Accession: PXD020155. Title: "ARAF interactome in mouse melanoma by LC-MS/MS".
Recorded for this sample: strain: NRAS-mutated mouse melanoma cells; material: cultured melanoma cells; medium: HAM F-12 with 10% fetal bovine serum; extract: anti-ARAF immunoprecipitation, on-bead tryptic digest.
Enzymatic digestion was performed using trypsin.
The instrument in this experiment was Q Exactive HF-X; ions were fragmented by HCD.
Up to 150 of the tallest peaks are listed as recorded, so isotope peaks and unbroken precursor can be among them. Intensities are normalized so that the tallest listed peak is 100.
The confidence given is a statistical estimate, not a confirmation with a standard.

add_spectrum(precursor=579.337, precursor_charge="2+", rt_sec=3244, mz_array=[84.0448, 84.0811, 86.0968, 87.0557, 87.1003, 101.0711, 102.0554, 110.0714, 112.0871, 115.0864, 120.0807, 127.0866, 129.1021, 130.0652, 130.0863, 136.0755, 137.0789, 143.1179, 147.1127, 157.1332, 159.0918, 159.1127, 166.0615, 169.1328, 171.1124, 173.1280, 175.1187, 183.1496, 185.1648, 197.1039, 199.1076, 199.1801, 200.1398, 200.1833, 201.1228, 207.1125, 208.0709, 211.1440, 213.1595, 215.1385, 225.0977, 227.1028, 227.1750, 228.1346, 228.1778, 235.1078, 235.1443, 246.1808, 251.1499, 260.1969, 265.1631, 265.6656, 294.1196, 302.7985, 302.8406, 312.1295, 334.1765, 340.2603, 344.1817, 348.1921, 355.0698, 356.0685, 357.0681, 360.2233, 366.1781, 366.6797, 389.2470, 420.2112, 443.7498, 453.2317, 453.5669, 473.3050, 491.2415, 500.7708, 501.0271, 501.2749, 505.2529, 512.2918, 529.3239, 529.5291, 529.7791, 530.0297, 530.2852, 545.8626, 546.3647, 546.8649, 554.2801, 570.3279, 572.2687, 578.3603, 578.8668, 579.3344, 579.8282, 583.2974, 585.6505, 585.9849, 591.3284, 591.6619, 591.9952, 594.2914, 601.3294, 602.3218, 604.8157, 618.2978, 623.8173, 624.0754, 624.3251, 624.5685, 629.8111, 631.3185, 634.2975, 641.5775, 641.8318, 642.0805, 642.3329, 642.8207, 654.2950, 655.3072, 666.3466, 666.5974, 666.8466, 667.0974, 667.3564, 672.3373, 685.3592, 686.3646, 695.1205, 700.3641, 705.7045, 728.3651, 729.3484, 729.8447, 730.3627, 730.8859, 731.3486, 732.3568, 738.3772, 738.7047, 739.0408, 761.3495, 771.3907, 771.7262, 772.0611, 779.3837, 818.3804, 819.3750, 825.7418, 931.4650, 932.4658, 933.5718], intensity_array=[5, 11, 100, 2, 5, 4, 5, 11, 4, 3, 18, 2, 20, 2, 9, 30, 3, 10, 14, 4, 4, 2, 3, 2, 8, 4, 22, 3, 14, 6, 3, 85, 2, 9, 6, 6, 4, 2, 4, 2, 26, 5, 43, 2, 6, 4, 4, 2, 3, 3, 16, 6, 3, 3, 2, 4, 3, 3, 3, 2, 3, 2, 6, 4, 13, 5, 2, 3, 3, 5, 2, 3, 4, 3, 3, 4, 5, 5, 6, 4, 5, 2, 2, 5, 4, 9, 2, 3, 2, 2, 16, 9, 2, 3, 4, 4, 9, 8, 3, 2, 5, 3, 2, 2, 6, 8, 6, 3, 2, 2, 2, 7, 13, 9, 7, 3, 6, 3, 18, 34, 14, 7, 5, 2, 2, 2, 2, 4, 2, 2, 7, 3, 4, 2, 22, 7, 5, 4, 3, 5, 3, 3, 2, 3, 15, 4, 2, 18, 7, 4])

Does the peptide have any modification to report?
No, none.

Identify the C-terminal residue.
Lysine [K].

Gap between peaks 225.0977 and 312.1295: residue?
Between the peaks lies a gap of 87.0318, matching serine (S), for which the residue mass is 87.0320.

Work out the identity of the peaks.
84.0811: Imm-K-17 | 86.0968: Imm-L/I | 87.0557: Imm-N | 87.1003: Imm-L/I iso1 | 110.0714: Imm-H | 120.0807: Imm-F | 129.1021: y(1)-18 | 130.0863: y(1)-17 | 147.1127: y(1) | 197.1039: a(2) | 225.0977: b(2) | 246.1808: y(2) | 294.1196: b(3)-18 | 312.1295: b(3) | 348.1921: internal SIF | 360.2233: y(3) | 473.3050: y(4) | 570.3279: p-18^2 | 579.3344: p^2 | 685.3592: b(6) | 933.5718: y(8)

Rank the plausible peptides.
SHSIFLINVK - 99%
Another precursor seems to contribute: LILSPEMQAR, 2+, precursor 579.32. Ions: 175.1187: y(1) | 227.1750: b(2) | 340.2603: b(3) | 505.2529: y(4) | 634.2975: y(5) | 731.3486: y(6) | 818.3804: y(7) | 931.4650: y(8)